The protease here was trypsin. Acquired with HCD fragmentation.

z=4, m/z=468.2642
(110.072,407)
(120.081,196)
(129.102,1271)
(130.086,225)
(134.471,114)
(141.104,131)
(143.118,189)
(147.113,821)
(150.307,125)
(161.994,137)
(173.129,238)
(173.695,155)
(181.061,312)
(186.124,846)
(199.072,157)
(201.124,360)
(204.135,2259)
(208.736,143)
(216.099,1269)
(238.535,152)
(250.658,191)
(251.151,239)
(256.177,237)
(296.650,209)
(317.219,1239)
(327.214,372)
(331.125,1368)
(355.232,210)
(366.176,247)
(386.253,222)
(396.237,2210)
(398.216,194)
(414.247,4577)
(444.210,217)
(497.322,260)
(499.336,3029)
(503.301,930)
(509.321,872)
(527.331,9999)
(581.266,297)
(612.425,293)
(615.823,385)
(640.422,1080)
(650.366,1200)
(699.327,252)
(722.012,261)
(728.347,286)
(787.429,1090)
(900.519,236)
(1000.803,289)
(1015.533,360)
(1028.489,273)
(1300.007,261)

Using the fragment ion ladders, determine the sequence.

The neutral mass of the precursor (m/z 468.2642, 4+) is 1869.028 Da.

Here is the y series, read from the C-terminus and starting from water plus a proton (19.018):
y1 147.113: +128.095 = K
y2 204.135: +57.022 = G
y3 317.219: +113.084 = L/I
y4 503.301: +186.082 = W
y5 650.366: +147.065 = F
y6 787.429: +137.063 = H
y7 900.519: +113.090 = L/I
y8 1015.533: +115.014 = D
From: last y ion; to: whole peptide (MH+); difference: 854.50 = unidentified residues

b ions: N-terminus first, starting mass one proton (1.007):
b2 256.177: +255.170 = possibly R + V (order not shown)
b3 327.214: +71.037 = A
b4 414.247: +87.033 = S
b5 527.331: +113.084 = L/I
b6 640.422: +113.091 = L/I

Across the two ladders, b 640.422 to the complement of y 1015.533: 215.09 = possibly N + T, or Q + S (order not shown)

The steps fix <255.170>ASLL<215.09>DLHFWLGK, where a mass stands for residues that they leave open. I and L are not distinguished.

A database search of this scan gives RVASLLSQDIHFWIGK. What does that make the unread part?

RV accounts for the 255.170 gap (calc. 255.170).
SQ accounts for the 215.09 gap (calc. 215.091).
The peptide's calculated mass is 1869.026 Da.

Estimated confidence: 0.99
Peak identities: 527.331: b5, 414.247: b4, 499.336: a5, 204.135: y2, 396.237: b4-H2O, 331.125: int SQD, 129.102: y1-H2O, 216.099: int SQ, 317.219: y3, 650.366: y5, 787.429: y6, 640.422: b6, 503.301: y4, 509.321: b5-H2O, 186.124: y2-H2O, 147.113: y1, 110.072: immonium H, 615.823: y10²⁺, 327.214: b3, 201.124: int SL, 1015.533: y8, 612.425: a6, 366.176: int DIH, 251.151: int IH, 173.129: int SL-CO, 256.177: b2, 900.519: y7, 130.086: y1-NH3, 386.253: a4, 444.210: int LSQD, 120.081: b2-NH3²⁺